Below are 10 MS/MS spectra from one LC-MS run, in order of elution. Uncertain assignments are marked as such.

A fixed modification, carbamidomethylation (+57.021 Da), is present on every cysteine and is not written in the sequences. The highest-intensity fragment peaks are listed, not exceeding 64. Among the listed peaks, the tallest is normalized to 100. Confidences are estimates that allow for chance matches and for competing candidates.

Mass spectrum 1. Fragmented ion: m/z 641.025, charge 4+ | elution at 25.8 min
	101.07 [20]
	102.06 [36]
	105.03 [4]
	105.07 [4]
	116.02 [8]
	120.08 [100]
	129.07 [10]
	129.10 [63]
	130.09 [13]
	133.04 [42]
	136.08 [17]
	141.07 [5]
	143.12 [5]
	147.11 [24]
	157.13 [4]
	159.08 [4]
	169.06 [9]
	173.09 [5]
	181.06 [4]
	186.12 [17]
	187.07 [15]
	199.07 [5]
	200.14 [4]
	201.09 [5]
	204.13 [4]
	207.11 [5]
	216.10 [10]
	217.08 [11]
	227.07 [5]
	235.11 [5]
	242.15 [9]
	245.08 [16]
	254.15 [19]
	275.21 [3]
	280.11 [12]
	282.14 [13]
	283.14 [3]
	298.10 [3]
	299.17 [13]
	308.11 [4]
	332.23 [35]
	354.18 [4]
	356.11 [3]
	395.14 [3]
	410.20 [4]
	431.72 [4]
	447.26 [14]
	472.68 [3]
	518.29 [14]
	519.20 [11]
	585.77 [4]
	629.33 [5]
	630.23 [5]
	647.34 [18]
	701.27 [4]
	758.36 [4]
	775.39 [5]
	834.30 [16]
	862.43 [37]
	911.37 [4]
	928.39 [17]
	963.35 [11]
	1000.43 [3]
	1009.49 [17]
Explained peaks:
imm(Q): 101.07
a1: 102.06
imm(F): 120.08
y1-H2O: 129.10
y1-NH3: 130.09
imm(C(cam)): 133.04
y1: 147.11
a2: 159.08
b2-H2O: 169.06
internal AE-CO: 173.09
internal GK: 186.12
b2: 187.07
internal AE: 201.09
internal FS-CO: 207.11
internal SQ: 216.10
internal ED-CO: 217.08
internal ED-H2O: 227.07
internal FS: 235.11
internal LQ: 242.15
internal ED: 245.08
y2: 275.21
internal CF-CO: 280.11
b3-H2O: 282.14
internal GLQ: 299.17
internal CF: 308.11
y3: 332.23
internal CFS: 395.14
b4-H2O: 410.20
y8++: 431.72
y4: 447.26
y5: 518.29
internal CRSD: 519.20
y6-H2O: 629.33
y6: 647.34
y7-NH3: 758.36
y7: 775.39
y8: 862.43
b8-H2O: 928.39
y9: 1009.49
Putative peptide: EGLQCRSDAEDECFSQEADGKK as its M+2 isotope
P(correct): 0.90
Lower-ranked matches: none in contention
Mods: only the fixed ones
Explained intensity: 80%
Bonds covered: 10 of 21
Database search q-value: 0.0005
Precursor neutral mass: 2560.071 Da (M+2 peak)
Residues the ladder does not order: E1-G2, L3-C13

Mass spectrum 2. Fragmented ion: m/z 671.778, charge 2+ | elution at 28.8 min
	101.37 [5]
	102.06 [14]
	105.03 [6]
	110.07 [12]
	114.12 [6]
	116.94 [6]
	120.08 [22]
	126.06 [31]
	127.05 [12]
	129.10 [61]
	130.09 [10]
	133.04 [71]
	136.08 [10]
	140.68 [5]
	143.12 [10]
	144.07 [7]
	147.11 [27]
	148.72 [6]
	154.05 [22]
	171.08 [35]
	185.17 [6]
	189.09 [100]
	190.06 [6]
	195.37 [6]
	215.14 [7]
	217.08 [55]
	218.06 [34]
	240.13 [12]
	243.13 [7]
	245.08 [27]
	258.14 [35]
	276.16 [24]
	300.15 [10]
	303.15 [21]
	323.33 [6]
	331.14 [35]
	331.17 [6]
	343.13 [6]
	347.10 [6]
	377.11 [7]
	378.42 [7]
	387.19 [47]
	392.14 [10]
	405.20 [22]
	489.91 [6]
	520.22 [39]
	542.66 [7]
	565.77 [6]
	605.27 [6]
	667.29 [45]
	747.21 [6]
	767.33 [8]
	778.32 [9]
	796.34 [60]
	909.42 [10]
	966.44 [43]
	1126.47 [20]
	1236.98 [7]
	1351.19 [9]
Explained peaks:
imm(E): 102.06
imm(F): 120.08
y1-H2O: 129.10
y1-NH3: 130.09
imm(C(cam)): 133.04
y1: 147.11
a2: 189.09
internal CG-CO: 190.06
internal IE-CO: 215.14
b2: 217.08
internal CG: 218.06
internal IE: 243.13
internal DE: 245.08
y2-H2O: 258.14
y2: 276.16
internal GIE: 300.15
internal CGI: 331.14
internal ECG: 347.10
b3: 377.11
y3-H2O: 387.19
internal EFD: 392.14
y3: 405.20
y4: 520.22
y5: 667.29
y6-H2O: 778.32
y6: 796.34
y7: 909.42
y8: 966.44
y9: 1126.47
Putative peptide: SECGIEFDEEK
P(correct): 0.99
Lower-ranked matches: none in contention
Mods: only the fixed ones
Explained intensity: 74%
Bonds covered: 9 of 10
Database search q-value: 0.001
Precursor neutral mass: 1341.541 Da
Residues the ladder does not order: S1-E2

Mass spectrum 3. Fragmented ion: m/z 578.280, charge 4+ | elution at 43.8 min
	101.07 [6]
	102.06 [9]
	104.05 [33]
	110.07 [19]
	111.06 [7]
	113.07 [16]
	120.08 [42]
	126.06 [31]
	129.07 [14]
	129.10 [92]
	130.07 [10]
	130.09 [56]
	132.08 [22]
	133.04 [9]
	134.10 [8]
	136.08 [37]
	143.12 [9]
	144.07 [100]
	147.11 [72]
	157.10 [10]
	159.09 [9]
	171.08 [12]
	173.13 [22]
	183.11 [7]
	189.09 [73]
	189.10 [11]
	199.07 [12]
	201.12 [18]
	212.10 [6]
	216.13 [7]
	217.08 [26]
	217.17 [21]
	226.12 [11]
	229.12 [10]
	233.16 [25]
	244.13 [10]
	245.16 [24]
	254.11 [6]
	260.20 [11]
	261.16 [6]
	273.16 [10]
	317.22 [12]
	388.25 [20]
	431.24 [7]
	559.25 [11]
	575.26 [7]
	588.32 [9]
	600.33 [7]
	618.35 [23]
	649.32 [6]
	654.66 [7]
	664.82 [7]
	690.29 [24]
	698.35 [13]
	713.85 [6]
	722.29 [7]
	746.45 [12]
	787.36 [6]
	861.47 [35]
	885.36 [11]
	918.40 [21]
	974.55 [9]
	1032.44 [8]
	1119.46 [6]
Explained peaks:
imm(E): 102.06
imm(M): 104.05
y1-H2O: 129.10
y1-NH3: 130.09
y1: 147.11
a2: 189.09
b2-H2O: 199.07
b2: 217.08
y2: 260.20
y3: 317.22
y4: 388.25
y8++: 431.24
b5: 575.26
y11++: 588.32
y6-H2O: 600.33
y6: 618.35
y18+++: 654.66
y19+++: 698.35
y7: 746.45
y8: 861.47
y9: 974.55
Putative peptide: DTMARSEDLDNSIDKTEAGIK as its M+1 isotope
P(correct): 0.99
Lower-ranked matches: none in contention
Mods: none
Explained intensity: 45%
Bonds covered: 12 of 20
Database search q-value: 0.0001
Precursor neutral mass: 2309.091 Da (M+1 peak)
Residues the ladder does not order: D1-T2, A4-R5, S6-D10, N11-S12, T16-E17

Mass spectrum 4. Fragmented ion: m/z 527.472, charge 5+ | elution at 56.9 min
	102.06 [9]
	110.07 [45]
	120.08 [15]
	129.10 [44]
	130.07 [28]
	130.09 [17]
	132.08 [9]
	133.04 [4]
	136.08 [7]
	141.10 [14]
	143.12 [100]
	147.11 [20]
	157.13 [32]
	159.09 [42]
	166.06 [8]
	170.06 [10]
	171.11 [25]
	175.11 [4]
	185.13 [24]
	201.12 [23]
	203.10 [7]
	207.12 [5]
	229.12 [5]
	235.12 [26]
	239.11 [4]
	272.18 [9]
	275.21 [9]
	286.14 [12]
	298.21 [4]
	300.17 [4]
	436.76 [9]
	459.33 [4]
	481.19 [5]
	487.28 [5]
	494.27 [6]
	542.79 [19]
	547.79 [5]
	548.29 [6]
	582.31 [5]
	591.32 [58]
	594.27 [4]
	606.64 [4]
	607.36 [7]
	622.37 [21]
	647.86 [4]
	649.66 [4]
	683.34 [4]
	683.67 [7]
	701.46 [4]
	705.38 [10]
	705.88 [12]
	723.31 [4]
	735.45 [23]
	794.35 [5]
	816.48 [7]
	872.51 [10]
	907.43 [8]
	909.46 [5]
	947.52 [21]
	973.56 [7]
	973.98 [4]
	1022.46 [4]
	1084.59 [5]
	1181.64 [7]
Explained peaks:
imm(E): 102.06
imm(H): 110.07
y1-H2O: 129.10
y1-NH3: 130.09
imm(C(cam)): 133.04
imm(Y): 136.08
y1: 147.11
a2: 157.13
imm(W): 159.09
b2: 185.13
internal DAV: 286.14
b3: 298.21
y7++: 436.76
y8++: 487.28
y15+++: 606.64
y5: 622.37
y16+++: 649.66
y17+++: 683.34
y17+++ M+1: 683.67
y6: 735.45
y7: 872.51
y15++: 909.46
y8: 973.56
y16++: 973.98
Putative peptide: IAIWTTECENRDAVTHIGRVYK as its M+1 isotope
P(correct): 0.90
Lower-ranked matches: none in contention
Mods: only the fixed ones
Explained intensity: 41%
Bonds covered: 10 of 21
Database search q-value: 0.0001
Precursor neutral mass: 2632.324 Da (M+1 peak)
Residues the ladder does not order: I1-A2, W4-T5, C8-V14, G18-Y21

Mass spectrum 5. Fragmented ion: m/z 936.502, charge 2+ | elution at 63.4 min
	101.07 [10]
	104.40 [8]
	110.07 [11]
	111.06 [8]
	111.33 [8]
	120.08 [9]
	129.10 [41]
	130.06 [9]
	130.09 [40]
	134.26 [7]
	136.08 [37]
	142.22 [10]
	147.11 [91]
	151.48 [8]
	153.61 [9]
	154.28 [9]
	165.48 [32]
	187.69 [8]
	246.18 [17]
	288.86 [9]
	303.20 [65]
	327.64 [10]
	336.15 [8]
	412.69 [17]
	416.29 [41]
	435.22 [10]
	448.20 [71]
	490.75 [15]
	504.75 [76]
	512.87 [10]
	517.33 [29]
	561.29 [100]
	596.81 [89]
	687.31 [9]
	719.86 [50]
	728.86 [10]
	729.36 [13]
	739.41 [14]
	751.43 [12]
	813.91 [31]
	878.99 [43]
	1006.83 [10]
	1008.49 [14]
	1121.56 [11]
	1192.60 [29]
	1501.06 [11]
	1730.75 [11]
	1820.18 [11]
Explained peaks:
imm(Q): 101.07
imm(H): 110.07
y1-H2O: 129.10
y1-NH3: 130.09
imm(Y): 136.08
y1: 147.11
y2: 246.18
y3: 303.20
y4: 416.29
internal YTLG: 435.22
b8++: 448.20
b9++: 504.75
y5: 517.33
b10++: 561.29
b11++: 596.81
b6: 687.31
b13-H2O++: 719.86
b13++: 728.86
b13++ M+1: 729.36
y7: 751.43
b15++: 813.91
y16++: 878.99
b9: 1008.49
b10: 1121.56
b11: 1192.60
Putative peptide: N[Deamidated]GQTREHALLAYTLGVK
P(correct): 0.98
Lower-ranked matches: none in contention
Mods: deamidation on N1
Explained intensity: 79%
Bonds covered: 11 of 16
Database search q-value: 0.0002
Precursor neutral mass: 1870.989 Da
Residues the ladder does not order: G2-E6, H7-A8

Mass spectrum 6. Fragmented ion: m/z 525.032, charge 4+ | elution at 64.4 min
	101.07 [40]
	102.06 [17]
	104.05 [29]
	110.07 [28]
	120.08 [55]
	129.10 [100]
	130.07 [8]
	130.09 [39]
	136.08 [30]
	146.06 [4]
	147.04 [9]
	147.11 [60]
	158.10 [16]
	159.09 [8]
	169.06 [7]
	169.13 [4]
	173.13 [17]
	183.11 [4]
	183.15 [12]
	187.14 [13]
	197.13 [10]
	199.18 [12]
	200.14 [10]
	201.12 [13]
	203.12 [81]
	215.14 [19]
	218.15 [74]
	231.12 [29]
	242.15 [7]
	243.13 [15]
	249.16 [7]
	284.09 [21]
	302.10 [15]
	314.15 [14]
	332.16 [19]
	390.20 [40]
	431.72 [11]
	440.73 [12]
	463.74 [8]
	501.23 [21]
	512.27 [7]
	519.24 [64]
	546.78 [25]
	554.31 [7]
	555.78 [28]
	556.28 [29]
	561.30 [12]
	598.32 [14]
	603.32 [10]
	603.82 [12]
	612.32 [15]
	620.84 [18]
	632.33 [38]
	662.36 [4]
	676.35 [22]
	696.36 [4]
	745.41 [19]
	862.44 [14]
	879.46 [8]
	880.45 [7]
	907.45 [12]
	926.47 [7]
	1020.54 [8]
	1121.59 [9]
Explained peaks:
imm(Q): 101.07
imm(E): 102.06
imm(M): 104.05
imm(H): 110.07
y1-H2O: 129.10
y1-NH3: 130.09
y1: 147.11
internal TL-CO: 187.14
internal TL-H2O: 197.13
y2-H2O: 200.14
y2-NH3: 201.12
a2: 203.12
internal TL: 215.14
y2: 218.15
b2: 231.12
internal LQ: 242.15
internal IE: 243.13
internal EGD-H2O: 284.09
internal EGD: 302.10
b3-H2O: 314.15
b3: 332.16
y4: 390.20
b8++: 463.74
y5-H2O: 501.23
b9++: 512.27
y5: 519.24
b10-H2O++: 546.78
b10++: 555.78
b10++ M+1: 556.28
b11-H2O++: 603.32
b11-H2O++ M+1: 603.82
b11++: 612.32
y6: 632.33
b12++: 676.35
y7: 745.41
b8: 926.47
Putative peptide: MVTLHRMGPSLQLIEGDAK as its M+1 isotope
P(correct): 0.99
Lower-ranked matches: none in contention
Mods: none
Explained intensity: 75%
Bonds covered: 12 of 18
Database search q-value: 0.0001
Precursor neutral mass: 2096.099 Da (M+1 peak)
Residues the ladder does not order: M1-V2, L4-G8, G16-D17

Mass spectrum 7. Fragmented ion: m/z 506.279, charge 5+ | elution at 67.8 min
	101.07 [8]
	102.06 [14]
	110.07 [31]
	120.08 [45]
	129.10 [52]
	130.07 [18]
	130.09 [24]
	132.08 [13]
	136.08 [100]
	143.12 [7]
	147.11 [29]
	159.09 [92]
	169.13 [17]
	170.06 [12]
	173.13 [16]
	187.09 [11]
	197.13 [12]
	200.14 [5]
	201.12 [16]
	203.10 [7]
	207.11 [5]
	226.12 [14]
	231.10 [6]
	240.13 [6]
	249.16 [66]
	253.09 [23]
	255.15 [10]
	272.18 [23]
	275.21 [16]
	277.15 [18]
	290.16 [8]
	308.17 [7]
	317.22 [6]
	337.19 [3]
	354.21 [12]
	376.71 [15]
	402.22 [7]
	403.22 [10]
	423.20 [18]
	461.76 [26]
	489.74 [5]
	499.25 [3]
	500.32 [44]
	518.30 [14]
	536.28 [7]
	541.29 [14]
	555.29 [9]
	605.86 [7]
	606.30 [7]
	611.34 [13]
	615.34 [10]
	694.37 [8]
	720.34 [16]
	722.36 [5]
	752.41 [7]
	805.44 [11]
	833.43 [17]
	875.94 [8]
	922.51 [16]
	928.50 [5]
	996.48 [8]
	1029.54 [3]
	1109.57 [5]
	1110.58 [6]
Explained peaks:
imm(Q): 101.07
imm(H): 110.07
y1-H2O: 129.10
y1-NH3: 130.09
imm(Y): 136.08
y1: 147.11
imm(W): 159.09
internal PV-CO: 169.13
internal PV: 197.13
internal PQ: 226.12
a2: 249.16
internal HD: 253.09
y2: 275.21
b2: 277.15
internal GLH: 308.17
internal PQK: 354.21
y6++: 376.71
internal GLHD: 423.20
y8++: 461.76
b8-H2O++: 489.74
y4: 500.32
y9++: 518.30
b9++: 555.29
y10++: 611.34
y5: 615.34
y6: 752.41
y8: 922.51
b8: 996.48
b9: 1109.57
b9 M+1: 1110.58
Putative peptide: YITGYQRNLPVWIGLHDPQKK as its M+1 isotope
P(correct): 0.99
Lower-ranked matches: none in contention
Mods: none
Explained intensity: 66%
Bonds covered: 11 of 20
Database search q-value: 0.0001
Precursor neutral mass: 2526.359 Da (M+1 peak)
Residues the ladder does not order: Y1-I2, T3-N8, P10-V11, G14-L15, P18-Q19

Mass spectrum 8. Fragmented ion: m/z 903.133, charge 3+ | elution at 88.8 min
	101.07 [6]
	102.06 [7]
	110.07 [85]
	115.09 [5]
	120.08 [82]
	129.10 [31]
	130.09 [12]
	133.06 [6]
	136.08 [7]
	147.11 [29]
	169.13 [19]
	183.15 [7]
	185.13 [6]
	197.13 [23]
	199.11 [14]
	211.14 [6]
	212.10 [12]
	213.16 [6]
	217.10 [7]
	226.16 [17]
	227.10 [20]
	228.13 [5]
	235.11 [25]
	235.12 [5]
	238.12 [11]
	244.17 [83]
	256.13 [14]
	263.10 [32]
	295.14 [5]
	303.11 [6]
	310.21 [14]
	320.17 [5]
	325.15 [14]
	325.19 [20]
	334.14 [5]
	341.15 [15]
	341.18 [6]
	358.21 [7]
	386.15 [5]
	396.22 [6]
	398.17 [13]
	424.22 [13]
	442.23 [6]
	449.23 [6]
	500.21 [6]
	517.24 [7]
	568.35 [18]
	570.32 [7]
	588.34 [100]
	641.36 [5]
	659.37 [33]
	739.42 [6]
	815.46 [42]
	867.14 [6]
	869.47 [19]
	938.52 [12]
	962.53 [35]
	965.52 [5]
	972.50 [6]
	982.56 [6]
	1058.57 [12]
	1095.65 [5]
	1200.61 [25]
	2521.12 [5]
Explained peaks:
imm(Q): 101.07
imm(E): 102.06
imm(F): 120.08
y1-H2O: 129.10
y1-NH3: 130.09
y1: 147.11
internal AI: 185.13
internal PE-CO: 199.11
internal NP: 212.10
internal PE: 227.10
internal NL: 228.13
a2: 235.11
internal PGT-H2O: 238.12
internal PGT: 256.13
b2: 263.10
internal FF: 295.14
internal INP: 325.19
b3: 334.14
internal NPE: 341.15
internal AINP: 396.22
internal PENG: 398.17
internal PGTSV: 442.23
y6-H2O: 570.32
y6: 588.34
y7-H2O: 641.36
y7: 659.37
y9: 815.46
y10: 962.53
y19-NH3++: 972.50
b11: 1200.61
Putative peptide: FDAQGNLRAINPENGFFGVAPGTSVK as its M+1 isotope
P(correct): 0.75
Lower-ranked matches: FDAQGNLRAINPEN[Deamidated]GFFGVAPGTSVK, 0.15
Precursor neutral mass: 2706.377 Da (M+1 peak)

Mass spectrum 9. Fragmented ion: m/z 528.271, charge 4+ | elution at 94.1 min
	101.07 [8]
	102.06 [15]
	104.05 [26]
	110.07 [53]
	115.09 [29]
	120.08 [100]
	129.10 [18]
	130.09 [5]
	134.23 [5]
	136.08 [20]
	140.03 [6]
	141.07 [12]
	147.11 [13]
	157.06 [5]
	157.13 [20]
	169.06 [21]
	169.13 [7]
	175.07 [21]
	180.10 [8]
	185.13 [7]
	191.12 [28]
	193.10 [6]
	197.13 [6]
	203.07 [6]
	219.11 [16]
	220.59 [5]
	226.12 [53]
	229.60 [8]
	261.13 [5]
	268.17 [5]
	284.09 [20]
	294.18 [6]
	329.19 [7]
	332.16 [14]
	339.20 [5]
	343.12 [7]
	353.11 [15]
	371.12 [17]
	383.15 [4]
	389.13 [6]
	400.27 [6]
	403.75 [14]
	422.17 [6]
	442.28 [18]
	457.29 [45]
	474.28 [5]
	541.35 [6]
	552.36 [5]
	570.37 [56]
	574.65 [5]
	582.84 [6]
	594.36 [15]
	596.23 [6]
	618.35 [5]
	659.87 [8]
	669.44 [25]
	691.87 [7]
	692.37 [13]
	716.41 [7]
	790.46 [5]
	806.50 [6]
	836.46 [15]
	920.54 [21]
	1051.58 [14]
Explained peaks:
imm(Q): 101.07
a1: 102.06
imm(M): 104.05
imm(H): 110.07
y1-H2O: 129.10
y1-NH3: 130.09
y1: 147.11
internal AI-CO: 157.13
b2-H2O: 169.06
internal DS-CO: 175.07
internal AI: 185.13
internal DS: 203.07
internal PQ: 226.12
internal LM[Oxidation]: 261.13
internal LGP: 268.17
b3-H2O: 284.09
internal LM[Oxidation]A: 332.16
internal PQL: 339.20
b4-H2O: 371.12
internal MNH: 383.15
b4: 389.13
y3: 400.27
y7++: 403.75
y4: 457.29
y5: 570.37
y10++: 582.84
b6-H2O: 596.23
y11++: 618.35
y12-CH4SO++: 659.87
y6: 669.44
y12++: 691.87
y12++ M+1: 692.37
y7: 806.50
y8: 920.54
y9: 1051.58
Putative peptide: EGDSPQLM[Oxidation]AIMNHVLGPRK as its M+1 isotope
P(correct): 0.99
Lower-ranked matches: none in contention
Mods: oxidation on M8
Explained intensity: 60%
Bonds covered: 12 of 18
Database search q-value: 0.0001
Precursor neutral mass: 2109.055 Da (M+1 peak)
Residues the ladder does not order: E1-S4, P5-L7, P17-R18

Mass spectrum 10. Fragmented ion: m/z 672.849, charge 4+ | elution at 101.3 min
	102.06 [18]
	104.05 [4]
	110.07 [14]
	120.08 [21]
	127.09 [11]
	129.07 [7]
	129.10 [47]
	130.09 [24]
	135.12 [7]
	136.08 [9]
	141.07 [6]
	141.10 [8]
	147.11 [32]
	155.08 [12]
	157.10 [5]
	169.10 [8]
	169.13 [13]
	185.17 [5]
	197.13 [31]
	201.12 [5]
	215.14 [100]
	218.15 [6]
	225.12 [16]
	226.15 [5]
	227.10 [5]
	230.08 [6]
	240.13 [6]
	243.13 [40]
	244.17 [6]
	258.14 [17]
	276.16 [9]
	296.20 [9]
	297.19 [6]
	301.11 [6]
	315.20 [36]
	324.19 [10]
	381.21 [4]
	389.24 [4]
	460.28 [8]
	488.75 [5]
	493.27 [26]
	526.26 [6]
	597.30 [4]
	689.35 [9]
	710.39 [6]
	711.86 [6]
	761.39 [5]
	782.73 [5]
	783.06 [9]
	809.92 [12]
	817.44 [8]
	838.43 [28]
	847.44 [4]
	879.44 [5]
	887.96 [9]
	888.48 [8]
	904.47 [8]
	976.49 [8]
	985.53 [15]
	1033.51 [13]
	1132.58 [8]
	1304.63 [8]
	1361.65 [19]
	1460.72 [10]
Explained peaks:
a1: 102.06
imm(F): 120.08
internal GP-CO: 127.09
y1-H2O: 129.10
y1-NH3: 130.09
internal PA-CO: 141.10
y1: 147.11
internal GP: 155.08
internal VG: 157.10
internal PA: 169.10
internal PV-CO: 169.13
internal PV: 197.13
a2: 215.14
b2-H2O: 225.12
internal ND: 230.08
b2: 243.13
y2-H2O: 258.14
y2: 276.16
internal PAK: 297.19
internal NDA: 301.11
b3-H2O: 324.19
b4-H2O: 381.21
y3: 389.24
y4: 460.28
y9++: 493.27
internal PAKND: 526.26
internal PAKNDA: 597.30
y6: 689.35
y21+++: 782.73
y21+++ M+1: 783.06
y7: 817.44
y8: 888.48
y9: 985.53
Putative peptide: ELVGPVARFFEEVNDPAKNDALEK as its M+1 isotope
P(correct): 0.90
Lower-ranked matches: none in contention
Mods: none
Explained intensity: 66%
Bonds covered: 10 of 23
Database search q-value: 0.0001
Precursor neutral mass: 2687.367 Da (M+1 peak)
Residues the ladder does not order: E1-L2, G4-D15, N19-D20

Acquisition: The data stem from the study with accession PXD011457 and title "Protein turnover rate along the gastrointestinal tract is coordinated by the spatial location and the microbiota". Origin (species): Mus musculus. Experimental condition: fraction: SAX fraction pH 3. The protein sample was treated with trypsin for digestion. MS2 fragmentation method: HCD.